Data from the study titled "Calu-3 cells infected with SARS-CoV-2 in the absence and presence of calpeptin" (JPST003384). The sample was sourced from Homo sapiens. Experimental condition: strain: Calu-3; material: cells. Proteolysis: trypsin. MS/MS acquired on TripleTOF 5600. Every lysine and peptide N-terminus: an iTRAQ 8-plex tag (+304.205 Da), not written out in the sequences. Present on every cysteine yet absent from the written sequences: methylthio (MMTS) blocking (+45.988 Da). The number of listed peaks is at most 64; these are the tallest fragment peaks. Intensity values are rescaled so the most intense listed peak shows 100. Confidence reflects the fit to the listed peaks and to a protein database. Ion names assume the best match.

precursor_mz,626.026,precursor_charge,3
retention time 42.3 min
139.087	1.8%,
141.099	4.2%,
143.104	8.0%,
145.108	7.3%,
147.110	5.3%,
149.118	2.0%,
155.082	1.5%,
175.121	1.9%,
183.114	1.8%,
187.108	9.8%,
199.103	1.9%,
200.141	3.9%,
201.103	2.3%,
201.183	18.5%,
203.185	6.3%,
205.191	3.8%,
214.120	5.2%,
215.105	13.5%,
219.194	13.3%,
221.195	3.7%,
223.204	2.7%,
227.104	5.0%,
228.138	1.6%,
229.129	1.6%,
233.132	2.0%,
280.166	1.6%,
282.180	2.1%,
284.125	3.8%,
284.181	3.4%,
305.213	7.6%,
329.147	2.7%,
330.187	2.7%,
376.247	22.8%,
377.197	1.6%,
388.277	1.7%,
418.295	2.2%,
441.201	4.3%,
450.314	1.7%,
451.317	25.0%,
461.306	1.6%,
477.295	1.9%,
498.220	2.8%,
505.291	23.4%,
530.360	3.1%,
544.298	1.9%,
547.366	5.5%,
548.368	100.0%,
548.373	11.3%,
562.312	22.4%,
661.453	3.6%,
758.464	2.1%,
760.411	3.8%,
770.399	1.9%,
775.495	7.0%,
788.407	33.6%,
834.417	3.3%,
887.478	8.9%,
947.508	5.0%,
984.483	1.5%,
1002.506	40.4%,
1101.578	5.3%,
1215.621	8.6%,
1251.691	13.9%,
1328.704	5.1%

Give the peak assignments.
y1 451.317, y2 548.373, y3 661.453, y4 775.495, b1 376.247, b2 505.291, b3 562.312, b5 788.407, b6 887.478, b7 1002.506, b8 1101.578, b9 1215.621, b10 1328.704, y2-H2O 530.360, y4-NH3 758.464, b3-H2O 544.298, b5-H2O 770.399, b7-H2O 984.483, a2 477.295, a5 760.411, GP internal 155.082, PE internal 227.104, EGP internal 284.125, DVN internal 329.147, tag ion 305.213

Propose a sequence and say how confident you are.
#1 AEGPEVDVNLPK 99%